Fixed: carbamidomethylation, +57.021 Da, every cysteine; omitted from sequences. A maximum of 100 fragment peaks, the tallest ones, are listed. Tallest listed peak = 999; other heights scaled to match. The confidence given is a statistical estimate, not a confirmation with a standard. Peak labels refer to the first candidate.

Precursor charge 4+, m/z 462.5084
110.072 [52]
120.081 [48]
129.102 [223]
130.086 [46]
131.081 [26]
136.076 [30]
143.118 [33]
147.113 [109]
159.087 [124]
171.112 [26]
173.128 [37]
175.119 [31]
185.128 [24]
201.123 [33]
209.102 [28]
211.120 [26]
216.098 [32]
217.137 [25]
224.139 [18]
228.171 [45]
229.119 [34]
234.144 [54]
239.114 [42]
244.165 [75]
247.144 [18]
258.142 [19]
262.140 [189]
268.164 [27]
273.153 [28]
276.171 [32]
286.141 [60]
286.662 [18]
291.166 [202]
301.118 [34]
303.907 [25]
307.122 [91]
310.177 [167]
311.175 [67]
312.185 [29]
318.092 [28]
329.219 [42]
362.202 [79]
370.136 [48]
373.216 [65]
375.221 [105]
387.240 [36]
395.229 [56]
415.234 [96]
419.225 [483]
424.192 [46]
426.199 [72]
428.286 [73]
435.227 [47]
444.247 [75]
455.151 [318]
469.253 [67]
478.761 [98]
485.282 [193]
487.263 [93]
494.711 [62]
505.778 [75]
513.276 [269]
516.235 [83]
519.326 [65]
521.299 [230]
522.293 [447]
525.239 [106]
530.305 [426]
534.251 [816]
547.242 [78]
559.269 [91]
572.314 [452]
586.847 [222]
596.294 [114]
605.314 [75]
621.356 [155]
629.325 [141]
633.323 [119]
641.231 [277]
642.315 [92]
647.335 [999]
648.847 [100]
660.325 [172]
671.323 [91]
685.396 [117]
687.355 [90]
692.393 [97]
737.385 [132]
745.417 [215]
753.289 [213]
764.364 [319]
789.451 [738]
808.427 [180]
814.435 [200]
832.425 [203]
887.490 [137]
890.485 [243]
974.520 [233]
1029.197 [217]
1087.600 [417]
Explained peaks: 147.11 is y1 +K, 234.14 is y2 +S, 291.17 is y3 +G, 362.20 is y4 +A, 419.23 is y5 +G, 534.25 is y6 +D, 647.34 is y7 +L, 228.17 is b2 +KV, 329.22 is b3 +T, 428.29 is b4 +V, 887.49 is b8, 444.25 is b8^2, 974.52 is b9 +S, 1087.60 is b10 +I, 129.10 is y1-18, 130.09 is y1-17, 273.15 is y3-18, 629.33 is y7-18, 216.10 is internal-AGS, 286.14 is internal-LDG, 318.09 is internal-DDS
ID: KVTVTKDDSIILDGAGSK
Assignment confidence: 0.99
PTMs: none; Calculated mass: 1846.0048 Da; Error: -0.1 ppm; Share of listed intensity explained: 31%; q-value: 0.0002; Protein: Uncharacterized protein (PPAR00522_LOCUS16354, A0A7S0V829); Protein positions: 349-366; Neutral mass: 1846.004 Da; Residues the ladder does not order: K1-V2, T5-D8

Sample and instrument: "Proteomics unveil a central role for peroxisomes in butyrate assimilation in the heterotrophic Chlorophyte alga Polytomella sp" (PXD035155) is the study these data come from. The sample derives from Polytomella sp. SAG 198.80. Conditions of this sample: strain: SAG 198.80; material: cells; medium: HAP medium with acetate (1 gC/L); time: exponential growth phase. Enzymatic digestion was performed using trypsin. Measurements were performed with Q Exactive HF as the instrument.